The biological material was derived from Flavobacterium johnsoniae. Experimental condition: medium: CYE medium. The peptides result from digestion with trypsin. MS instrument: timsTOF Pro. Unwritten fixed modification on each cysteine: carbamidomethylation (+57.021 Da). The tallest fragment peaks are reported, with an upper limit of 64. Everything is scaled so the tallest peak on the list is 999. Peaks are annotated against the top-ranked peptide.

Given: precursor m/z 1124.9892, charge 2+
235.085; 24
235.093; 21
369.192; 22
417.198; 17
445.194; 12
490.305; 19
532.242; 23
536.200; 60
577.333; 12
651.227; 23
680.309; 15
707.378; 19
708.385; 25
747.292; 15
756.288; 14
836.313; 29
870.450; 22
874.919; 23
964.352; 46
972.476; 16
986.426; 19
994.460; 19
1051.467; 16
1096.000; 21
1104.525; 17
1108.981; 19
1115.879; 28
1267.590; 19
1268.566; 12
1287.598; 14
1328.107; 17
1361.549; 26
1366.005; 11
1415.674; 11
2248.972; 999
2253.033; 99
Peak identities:
- a2+, 235.093
- b4+, 536.200
- b5+, 651.227
- y6+, 707.378
- b7+, 836.313
- y7+, 870.450
- b8+, 964.352
- y11-H2O+, 1267.590
- y11-NH3+, 1268.566
- b12-H2O+, 1361.549
- parent+, 2248.972
Interpretation: MMCLN(+0.98)GQQGEQTYMSTLQK (prob. 90%)
Elemental formula: C91H149N25O33S4
Calculated mass: 2247.9632 Da
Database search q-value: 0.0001
Taxon: Flavobacterium johnsoniae
Precursor neutral mass: 2247.964 Da